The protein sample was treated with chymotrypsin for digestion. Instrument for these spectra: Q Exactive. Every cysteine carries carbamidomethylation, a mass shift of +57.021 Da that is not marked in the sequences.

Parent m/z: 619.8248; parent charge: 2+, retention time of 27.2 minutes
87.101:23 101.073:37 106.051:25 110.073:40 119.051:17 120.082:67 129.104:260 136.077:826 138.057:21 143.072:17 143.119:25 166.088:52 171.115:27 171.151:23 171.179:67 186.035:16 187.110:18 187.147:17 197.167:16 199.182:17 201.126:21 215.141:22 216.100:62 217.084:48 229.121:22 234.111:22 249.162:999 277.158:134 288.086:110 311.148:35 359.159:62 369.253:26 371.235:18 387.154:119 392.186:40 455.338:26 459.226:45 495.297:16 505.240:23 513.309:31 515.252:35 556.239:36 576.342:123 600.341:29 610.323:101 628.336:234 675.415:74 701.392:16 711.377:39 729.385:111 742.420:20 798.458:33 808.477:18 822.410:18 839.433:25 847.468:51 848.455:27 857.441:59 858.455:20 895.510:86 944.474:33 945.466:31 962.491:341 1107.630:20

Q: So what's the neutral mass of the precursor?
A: In daltons, 1237.635, from (m/z − 1.00728) × 2.

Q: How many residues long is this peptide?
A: 11 residues.

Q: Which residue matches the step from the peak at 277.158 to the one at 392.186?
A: Here the gap is 115.028, a match for aspartate (D) with its residue mass of 115.027.

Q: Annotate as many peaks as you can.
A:
| m/z | ion |
|---|---|
| 101.073 | Q immonium |
| 106.051 | y1+ |
| 136.077 | Y immonium |
| 187.147 | int LT-CO |
| 201.126 | int ID-CO |
| 215.141 | int LT |
| 216.100 | y2-H2O+ |
| 217.084 | y2-NH3+ |
| 229.121 | int ID |
| 234.111 | y2+ |
| 249.162 | a2+ |
| 277.158 | b2+ |
| 288.086 | int DGD |
| 387.154 | int DGDV |
| 392.186 | b3+ |
| 576.342 | y5+ |
| 675.415 | y6+ |
| 847.468 | y8+ |
| 944.474 | y9-H2O+ |
| 945.466 | y9-NH3+ |
| 962.491 | y9+ |

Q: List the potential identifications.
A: YIDGDVKLTQS
How sure: very high, 99%

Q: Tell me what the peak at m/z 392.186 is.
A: That's b3+ at m/z 392.186, in other words the first 3 residues (YID), charge 1+.

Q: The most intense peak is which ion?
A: Ion a2+ is the peak at m/z 249.162: the first 2 residues (YI), charge 1+, minus CO.

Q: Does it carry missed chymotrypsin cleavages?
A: 2, after Y1 and L8.